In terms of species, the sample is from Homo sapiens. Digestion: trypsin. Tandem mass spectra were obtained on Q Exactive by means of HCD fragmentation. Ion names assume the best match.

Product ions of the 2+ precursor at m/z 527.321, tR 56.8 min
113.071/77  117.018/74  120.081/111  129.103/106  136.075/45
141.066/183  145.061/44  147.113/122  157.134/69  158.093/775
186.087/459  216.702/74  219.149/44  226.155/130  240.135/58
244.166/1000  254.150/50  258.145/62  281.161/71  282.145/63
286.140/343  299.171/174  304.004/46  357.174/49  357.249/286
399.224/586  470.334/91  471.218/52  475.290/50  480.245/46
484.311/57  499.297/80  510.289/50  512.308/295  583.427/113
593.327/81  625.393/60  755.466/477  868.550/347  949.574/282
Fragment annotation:
| m/z | ion |
|---|---|
| 129.10 | y(1)-H2O |
| 147.11 | y(1) |
| 158.09 | a(2) |
| 186.09 | b(2) |
| 226.16 | y(2)-H2O |
| 244.17 | y(2) |
| 258.15 | int(LD(cam)-CO) |
| 281.16 | b(3)-H2O |
| 282.15 | b(3)-NH3 |
| 286.14 | int(LD(cam)) |
| 299.17 | b(3) |
| 357.17 | int(ALD(cam)) |
| 357.25 | y(3) |
| 399.22 | int(LD(cam)L) |
| 470.33 | y(4) |
| 471.22 | b(4) |
| 512.31 | int(LD(cam)LL) |
| 755.47 | y(6) |
| 868.55 | y(7) |
Putative IDs: {"NALD(cam)LLLPK": 0.90}
PTMs: carbamidomethylation on D4 | Theoretical neutral mass: 1052.6230 Da | Matched intensity: 76% | Backbone bonds with an ion: 7 of 8 | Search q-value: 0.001 | Measured neutral mass: 1052.627 Da